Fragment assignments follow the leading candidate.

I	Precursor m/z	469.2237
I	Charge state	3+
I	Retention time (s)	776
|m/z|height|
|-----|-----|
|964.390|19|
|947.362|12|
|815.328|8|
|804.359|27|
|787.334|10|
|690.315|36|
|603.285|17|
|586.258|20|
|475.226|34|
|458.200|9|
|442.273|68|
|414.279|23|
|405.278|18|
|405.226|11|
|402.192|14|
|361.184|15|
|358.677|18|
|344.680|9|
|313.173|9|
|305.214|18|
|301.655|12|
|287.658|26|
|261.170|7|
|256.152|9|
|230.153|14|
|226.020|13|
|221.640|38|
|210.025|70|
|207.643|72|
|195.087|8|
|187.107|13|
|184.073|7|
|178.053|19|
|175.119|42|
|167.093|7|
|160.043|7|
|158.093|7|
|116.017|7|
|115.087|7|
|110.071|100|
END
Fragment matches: {"110.071": "imm(H)", "442.273": "b1+", "175.119": "y1+", "221.640": "b1++", "690.315": "y6+", "475.226": "y4+", "804.359": "y7+", "414.279": "a1+", "586.258": "y5-NH3+", "964.390": "y8+", "305.214": "cleaved tag", "358.677": "b3++", "603.285": "y5+", "361.184": "y3+", "402.192": "b4++", "947.362": "y8-NH3+", "301.655": "b2++", "787.334": "y7-NH3+", "458.200": "y4-NH3+", "158.093": "y1-NH3+"}
Best hit: (+304.21)-HC(+57.02)NSQNGER, almost certain, 99%
Theoretical neutral mass: 1404.6489 Da; Matched intensity: 61%; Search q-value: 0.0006; Protein match: Cytosolic acyl coenzyme A thioester hydrolase (Acot7, Q91V12); Location: 92-100; Measured neutral mass: 1404.649 Da

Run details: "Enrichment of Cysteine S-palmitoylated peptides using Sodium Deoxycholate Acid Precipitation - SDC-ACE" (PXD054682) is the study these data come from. Organisms in this study: Acyrthosiphon pisum and Mus musculus. The sample: material: tissue membrane protein fraction (pooled TMT mix of six tissues); tmt channels: kidney, heart, brain, liver, brown adipose tissue, white adipose tissue (2 replicates each), tissue mixture; extract: SDC-ACE enriched de-palmitoylated peptides; method: TMTpro labelling, high pH RP fractionation, Orbitrap Exploris 480, HCD; fraction: high pH fraction 04. Proteins were digested with trypsin. Fragmentation was carried out by HCD.